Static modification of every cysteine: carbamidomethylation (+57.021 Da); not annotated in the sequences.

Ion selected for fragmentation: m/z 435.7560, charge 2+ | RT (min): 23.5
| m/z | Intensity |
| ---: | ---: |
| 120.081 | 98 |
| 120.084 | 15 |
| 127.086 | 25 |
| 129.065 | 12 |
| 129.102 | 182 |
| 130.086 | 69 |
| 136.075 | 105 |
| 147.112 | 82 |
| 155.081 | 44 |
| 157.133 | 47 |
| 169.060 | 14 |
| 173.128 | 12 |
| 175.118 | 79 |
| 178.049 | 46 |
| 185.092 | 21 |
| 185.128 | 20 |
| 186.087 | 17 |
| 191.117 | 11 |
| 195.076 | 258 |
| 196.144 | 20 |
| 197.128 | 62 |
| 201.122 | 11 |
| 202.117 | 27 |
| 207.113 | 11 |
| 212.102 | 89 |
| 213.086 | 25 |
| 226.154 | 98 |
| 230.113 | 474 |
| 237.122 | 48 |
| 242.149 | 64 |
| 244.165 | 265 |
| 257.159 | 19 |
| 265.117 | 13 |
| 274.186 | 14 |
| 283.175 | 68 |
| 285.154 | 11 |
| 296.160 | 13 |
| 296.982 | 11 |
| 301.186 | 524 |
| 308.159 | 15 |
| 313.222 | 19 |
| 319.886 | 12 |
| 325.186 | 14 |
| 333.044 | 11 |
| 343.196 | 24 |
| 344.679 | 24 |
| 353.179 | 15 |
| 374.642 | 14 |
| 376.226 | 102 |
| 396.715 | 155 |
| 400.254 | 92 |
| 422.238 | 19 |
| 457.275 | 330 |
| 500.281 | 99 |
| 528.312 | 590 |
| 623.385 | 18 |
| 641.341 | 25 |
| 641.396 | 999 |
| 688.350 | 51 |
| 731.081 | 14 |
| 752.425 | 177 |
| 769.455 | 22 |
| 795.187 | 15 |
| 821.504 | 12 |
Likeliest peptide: TQLAGVGPK (near certain, 99%)
Mods: none
Bonds covered: 8 of 8
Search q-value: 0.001
Species: Saccharomyces cerevisiae
Measured neutral mass: 869.497 Da
Cleavage: one end was not made by the enzyme
Order taken from the database: none
Fragment assignments: 127.086 [internal GP-CO]; 129.065 [internal AG]; 129.102 [y1-H2O+]; 130.086 [y1-NH3+]; 147.112 [y1+]; 155.081 [internal GP]; 157.133 [internal LA-CO]; 185.128 [internal LA]; 202.117 [a2+]; 212.102 [b2-H2O+]; 213.086 [b2-NH3+]; 226.154 [y2-H2O+]; 230.113 [b2+]; 242.149 [internal QL]; 244.165 [y2+]; 283.175 [y3-H2O+]; 285.154 [internal AGVG]; 301.186 [y3+]; 325.186 [b3-H2O+]; 343.196 [b3+]; 400.254 [y4+]; 457.275 [y5+]; 528.312 [y6+]; 641.396 [y7+]; 752.425 [y8-NH3+]; 769.455 [y8+]

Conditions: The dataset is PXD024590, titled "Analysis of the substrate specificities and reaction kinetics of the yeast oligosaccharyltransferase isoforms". Taxon: Saccharomyces cerevisiae. Experimental condition: strain: BY4742 derivative; material: purified oligosaccharyltransferase complex; genotype: OST3 complex only (ost6 deletion, OST3 overexpression, OST4-1D4 tag); extract: tryptic peptides, EndoH deglycosylated. The digest was prepared with trypsin. The instrument in this experiment was Q Exactive; ions were fragmented by HCD.